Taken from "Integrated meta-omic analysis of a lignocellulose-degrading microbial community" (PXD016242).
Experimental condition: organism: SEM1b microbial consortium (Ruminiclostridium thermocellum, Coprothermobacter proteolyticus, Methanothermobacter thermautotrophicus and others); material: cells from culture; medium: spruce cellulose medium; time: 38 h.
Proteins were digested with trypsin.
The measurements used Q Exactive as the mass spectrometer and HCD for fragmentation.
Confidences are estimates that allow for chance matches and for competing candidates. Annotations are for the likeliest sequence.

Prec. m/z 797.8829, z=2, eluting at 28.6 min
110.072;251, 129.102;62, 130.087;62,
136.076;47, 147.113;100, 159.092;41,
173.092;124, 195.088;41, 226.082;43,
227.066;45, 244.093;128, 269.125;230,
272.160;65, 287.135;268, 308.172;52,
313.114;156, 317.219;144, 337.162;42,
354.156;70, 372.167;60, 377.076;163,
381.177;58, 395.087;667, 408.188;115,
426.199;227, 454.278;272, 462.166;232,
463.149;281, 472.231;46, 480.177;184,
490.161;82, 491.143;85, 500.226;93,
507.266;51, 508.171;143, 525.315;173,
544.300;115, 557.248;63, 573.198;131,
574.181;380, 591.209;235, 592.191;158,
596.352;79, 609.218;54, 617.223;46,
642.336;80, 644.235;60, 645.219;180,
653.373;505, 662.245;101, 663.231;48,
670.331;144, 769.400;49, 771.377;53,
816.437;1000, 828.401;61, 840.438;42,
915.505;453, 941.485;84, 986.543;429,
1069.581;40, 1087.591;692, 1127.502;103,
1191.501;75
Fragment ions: 147.113 y1; 317.219 y3; 454.278 y4; 525.315 y5; 596.352 y6; 653.373 y7; 816.437 y8; 915.505 y9; 986.543 y10; 1087.591 y11; 544.300 y11(2+); 244.093 b2; 395.087 b3; 508.171 b4; 609.218 b5; 129.102 y1-18; 130.087 y1-17; 1069.581 y11-18; 226.082 b2-18; 227.066 b2-17; 377.076 b3-18; 490.161 b4-18; 491.143 b4-17; 591.209 b5-18; 592.191 b5-17; 662.245 b6-18; 663.231 b6-17; 480.177 a4; 173.092 TA internal; 195.088 HG internal; 272.160 TAV internal; 308.172 HGI internal; 337.162 GAAH internal; 110.072 Imm-H; 136.076 Imm-Y
Candidates, best first:
* QDC[+47.9847]ITAVYGAAHGIK: 90%
Organism: Acetivibrio thermocellus
Precursor neutral mass: 1593.751 Da